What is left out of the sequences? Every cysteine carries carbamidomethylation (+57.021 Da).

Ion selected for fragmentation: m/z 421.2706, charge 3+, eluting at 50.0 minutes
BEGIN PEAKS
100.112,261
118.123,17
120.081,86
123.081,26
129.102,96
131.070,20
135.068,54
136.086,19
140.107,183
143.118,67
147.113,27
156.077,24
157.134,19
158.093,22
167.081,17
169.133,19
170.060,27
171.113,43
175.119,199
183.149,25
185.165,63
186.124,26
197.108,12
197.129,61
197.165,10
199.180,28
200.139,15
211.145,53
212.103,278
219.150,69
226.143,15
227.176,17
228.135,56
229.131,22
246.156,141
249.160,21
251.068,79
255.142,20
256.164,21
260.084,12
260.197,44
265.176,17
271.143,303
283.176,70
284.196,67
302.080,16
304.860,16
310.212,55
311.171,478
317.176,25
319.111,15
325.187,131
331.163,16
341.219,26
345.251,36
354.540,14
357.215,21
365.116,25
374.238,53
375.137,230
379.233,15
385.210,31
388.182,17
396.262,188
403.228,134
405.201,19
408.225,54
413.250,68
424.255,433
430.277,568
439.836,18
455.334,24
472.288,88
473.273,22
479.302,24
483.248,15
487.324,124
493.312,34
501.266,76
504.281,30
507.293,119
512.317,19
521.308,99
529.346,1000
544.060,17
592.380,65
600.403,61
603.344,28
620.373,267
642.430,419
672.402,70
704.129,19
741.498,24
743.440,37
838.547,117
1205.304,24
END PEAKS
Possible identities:
- IPNVPVIVK(prop)AR: 90%
Modified residues: propionylation on K9
Molecular formula: C59H104N16O14
Calculated monoisotopic mass: 1260.7918 Da
Precursor mass error: -1.4 ppm
Bond coverage: 9 of 10
From protein: Large ribosomal subunit protein uL15 (RPL28, P02406)
Position in protein: 118-128
Observed mass: 1260.790 Da
Ions assigned: 158.093 y1-NH3, 169.133 VP-CO internal, 175.119 y1, 183.149 a2, 197.129 VP internal, 211.145 b2, 212.103 PN internal, 229.131 y2-NH3, 246.156 y2, 256.164 K(prop)A internal, 265.176 y4^2, 284.196 VK(prop) internal, 310.212 PVI internal, 311.171 PNV internal, 325.187 b3, 396.262 a4, 408.225 PNVP internal, 413.250 y3-NH3, 424.255 b4, 430.277 y3, 493.312 a5, 504.281 b5-NH3, 507.293 PNVPV internal, 512.317 y4-NH3, 521.308 b5, 529.346 y4, 592.380 a6, 603.344 b6-NH3, 620.373 b6, 642.430 y5, 741.498 y6, 838.547 y7

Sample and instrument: Sample species: Saccharomyces cerevisiae. Proteins were subjected to digestion with trypsin. Mass spectrometer: Q Exactive HF.